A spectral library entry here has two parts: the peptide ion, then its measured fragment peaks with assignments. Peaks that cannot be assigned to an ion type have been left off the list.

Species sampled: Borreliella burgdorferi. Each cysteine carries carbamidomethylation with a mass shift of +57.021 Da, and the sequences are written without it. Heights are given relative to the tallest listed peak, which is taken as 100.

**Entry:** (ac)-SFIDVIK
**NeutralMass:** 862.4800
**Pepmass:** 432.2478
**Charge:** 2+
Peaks
[86.097, 100] = L/I immonium
[474.293, 70] = y4
[587.378, 56] = y5
[147.113, 53] = y1
[260.197, 48] = y2
[120.081, 47] = F immonium
[328.188, 29] = internal-IDV
[249.124, 29] = a2
[130.087, 25] = y1-NH3
[359.266, 25] = y3
[129.103, 19] = y1-H2O
[229.119, 17] = internal-ID
[487.220, 15] = b4-H2O
[215.103, 13] = internal-DV
[372.193, 11] = b3-H2O
[84.081, 9] = K-NH3 immonium
[102.055, 9] = a1
[259.108, 9] = b2-H2O
[187.108, 8] = internal-DV-CO
[185.165, 6] = internal-VI-CO
[242.187, 5] = y2-H2O
[376.188, 5] = internal-FID
[734.447, 5] = y6
[201.124, 4] = internal-ID-CO
[277.119, 4] = b2
[294.193, 3] = y5^2
[213.160, 3] = internal-VI
[441.272, 2] = internal-IDVI
[456.283, 2] = y4-H2O
END
Confidence: high, 99%

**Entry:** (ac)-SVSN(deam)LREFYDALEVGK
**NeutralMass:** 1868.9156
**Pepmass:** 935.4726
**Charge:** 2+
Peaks
[204.135, 100] = y2
[1254.576, 95] = b10
[1325.612, 80] = b11
[1567.738, 72] = b13
[303.203, 55] = y3
[129.102, 44] = y1-H2O
[1438.697, 33] = b12
[147.113, 30] = y1
[1540.746, 28] = a13 isotope
[1539.743, 26] = a13
[976.486, 25] = b8
[1551.714, 21] = b13-NH3 isotope
[432.246, 21] = y4
[1550.714, 20] = b13-NH3
[1410.701, 20] = a12
[186.124, 19] = y2-H2O
[243.134, 19] = internal-LE
[130.086, 18] = y1-NH3
[1237.552, 17] = b10-NH3
[1139.550, 15] = b9
[829.417, 14] = b7
[414.236, 14] = y4-H2O
[215.139, 14] = internal-LE-CO
[120.081, 14] = F immonium
[136.076, 14] = Y immonium
[616.368, 13] = y6
[1666.810, 12] = b14
[187.108, 12] = y2-NH3
[700.378, 11] = b6
END
Confidence: fairly high, 90%